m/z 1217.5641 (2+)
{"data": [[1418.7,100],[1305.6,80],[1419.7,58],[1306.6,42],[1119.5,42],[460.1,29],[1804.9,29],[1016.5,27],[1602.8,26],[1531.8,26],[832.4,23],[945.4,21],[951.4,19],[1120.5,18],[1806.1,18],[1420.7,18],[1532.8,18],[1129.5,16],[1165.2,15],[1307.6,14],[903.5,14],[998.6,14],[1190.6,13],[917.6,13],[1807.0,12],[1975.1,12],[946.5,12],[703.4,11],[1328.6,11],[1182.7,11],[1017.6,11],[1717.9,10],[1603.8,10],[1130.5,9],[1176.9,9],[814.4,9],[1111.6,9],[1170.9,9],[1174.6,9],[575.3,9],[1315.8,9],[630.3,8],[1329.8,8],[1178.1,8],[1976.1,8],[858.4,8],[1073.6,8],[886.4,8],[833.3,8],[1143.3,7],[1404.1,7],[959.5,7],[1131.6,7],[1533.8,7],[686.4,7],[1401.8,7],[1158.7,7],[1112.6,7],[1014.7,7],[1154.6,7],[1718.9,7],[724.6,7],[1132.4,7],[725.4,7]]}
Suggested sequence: LC[Carbamidomethyl]DQISDAILDAC[Propionamide]LEQDPESK
Reliability: probable
Elemental formula: C100H164N26O40S2
Monoisotopic mass: 2433.1040 Da
Share of listed intensity explained: 72%
Measured neutral mass: 2433.114 Da
Order taken from the database: L1-Q4, D7-A8, L14-E15, P18-K21
Assigned peaks:
mz,ion
460.1,y4
575.3,y5
703.4,y6
945.4,y8
1119.5,y9
1190.6,y10
1305.6,y11
1418.7,y12
1531.8,y13
1717.9,y15
1804.9,y16
959.5,y17++
630.3,b5
903.5,b8
1016.5,b9
1129.5,b10
686.4,y6-NH3
1401.8,y12-NH3
1014.7,y18-H2O++
886.4,b8-NH3
998.6,b9-H2O
1111.6,b10-H2O
814.4,y7-H2O or b7-H2O
832.4,y7 or b7
1602.8,y14 or b14
946.5,y8 isotope
1017.6,b9 isotope
1120.5,y9 isotope
1130.5,b10 isotope
1306.6,y11 isotope
1419.7,y12 isotope
1532.8,y13 isotope
1718.9,y15 isotope
1806.1,y16 isotope

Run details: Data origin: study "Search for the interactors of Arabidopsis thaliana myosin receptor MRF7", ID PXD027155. The sample comes from Arabidopsis thaliana. The sample: strain: Col-0; material: whole seedlings; genotype: overexpression of GFP-ΔMRF7 (lacking DUF593); treatment: GFP-Trap pull-down; time: 2 weeks; medium: half-strength MS agar; extract: GFP-Trap co-immunoprecipitate, in-gel trypsin digest. enzyme=trypsin. Precursors were fragmented using CID; instrument: LTQ Orbitrap Velos. Expect fragment mass errors of up to 0.5 m/z.